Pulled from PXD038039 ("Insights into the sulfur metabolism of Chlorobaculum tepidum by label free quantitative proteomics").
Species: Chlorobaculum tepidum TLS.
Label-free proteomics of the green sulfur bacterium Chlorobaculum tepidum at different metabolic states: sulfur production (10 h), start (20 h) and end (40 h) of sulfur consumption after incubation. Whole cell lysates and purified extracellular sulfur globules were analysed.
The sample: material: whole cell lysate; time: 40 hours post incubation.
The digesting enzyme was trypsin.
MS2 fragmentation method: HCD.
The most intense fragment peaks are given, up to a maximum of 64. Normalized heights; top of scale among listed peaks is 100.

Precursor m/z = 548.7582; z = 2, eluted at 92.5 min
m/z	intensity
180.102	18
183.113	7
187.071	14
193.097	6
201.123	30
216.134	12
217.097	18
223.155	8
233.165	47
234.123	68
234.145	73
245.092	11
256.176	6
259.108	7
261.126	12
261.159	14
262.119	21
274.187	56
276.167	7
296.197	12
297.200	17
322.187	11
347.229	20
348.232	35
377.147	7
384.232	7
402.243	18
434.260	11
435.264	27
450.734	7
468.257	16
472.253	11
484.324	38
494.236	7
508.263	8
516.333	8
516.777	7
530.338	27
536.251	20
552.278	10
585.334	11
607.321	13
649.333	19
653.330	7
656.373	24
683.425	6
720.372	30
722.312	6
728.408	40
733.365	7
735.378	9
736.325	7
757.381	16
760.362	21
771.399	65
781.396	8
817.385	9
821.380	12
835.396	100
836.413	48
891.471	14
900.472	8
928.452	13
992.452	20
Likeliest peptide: NFDALM[+15.9949]DVR
How sure: 99%
PTMs: oxidation on M6 | Chemical formula: C46H73N13O16S | Theoretical neutral mass: 1095.5019 Da | Precursor mass error: -0.0 ppm | Cleavages seen: 5 of 8 | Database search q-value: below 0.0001 | Protein: Oxaloacetate decarboxylase, alpha subunit (oadA, Q8KE56) | Measured neutral mass: 1095.502 Da | Stretches of unproven order: N1-F2, M6-D7, V8-R9
Peak assignments:
y2	274.19
y4	536.25
y5	649.33
y6	720.37
y7	835.40
b2	262.12
b3	377.15
y2-18	256.18
y4-64	472.25
y5-64	585.33
y6-64	656.37
y7-64	771.40
y7-18	817.39
b2-17	245.09
a2	234.12